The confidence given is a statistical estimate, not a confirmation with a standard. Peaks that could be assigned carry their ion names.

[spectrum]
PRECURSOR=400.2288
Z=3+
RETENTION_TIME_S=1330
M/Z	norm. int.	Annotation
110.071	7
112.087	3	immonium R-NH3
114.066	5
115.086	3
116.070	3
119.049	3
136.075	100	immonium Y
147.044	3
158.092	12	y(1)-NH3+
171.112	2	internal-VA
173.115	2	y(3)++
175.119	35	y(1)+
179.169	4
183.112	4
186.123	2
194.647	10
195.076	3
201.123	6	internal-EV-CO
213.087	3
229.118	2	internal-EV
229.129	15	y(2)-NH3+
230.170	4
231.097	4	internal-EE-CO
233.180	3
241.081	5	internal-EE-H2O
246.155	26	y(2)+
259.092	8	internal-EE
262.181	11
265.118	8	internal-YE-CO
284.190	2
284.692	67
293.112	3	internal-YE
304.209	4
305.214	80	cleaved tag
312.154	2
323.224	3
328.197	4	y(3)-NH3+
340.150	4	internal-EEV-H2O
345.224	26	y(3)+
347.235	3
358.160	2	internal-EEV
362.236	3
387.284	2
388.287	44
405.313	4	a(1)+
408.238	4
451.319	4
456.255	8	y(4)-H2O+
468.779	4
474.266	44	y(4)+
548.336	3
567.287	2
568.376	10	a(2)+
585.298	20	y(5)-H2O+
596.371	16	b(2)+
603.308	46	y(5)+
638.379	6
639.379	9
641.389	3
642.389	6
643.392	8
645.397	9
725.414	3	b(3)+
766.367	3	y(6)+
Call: K[TMTpro]YEEVAR (95%)
Error: -2.7 ppm; Intensity explained: 66%; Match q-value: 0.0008; Measured neutral mass: 1197.665 Da; Order not fixed by the main ion series: none

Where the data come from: The material is from Homo sapiens. Protease for the digest: trypsin. Acquisition: HCD on Orbitrap Exploris 480.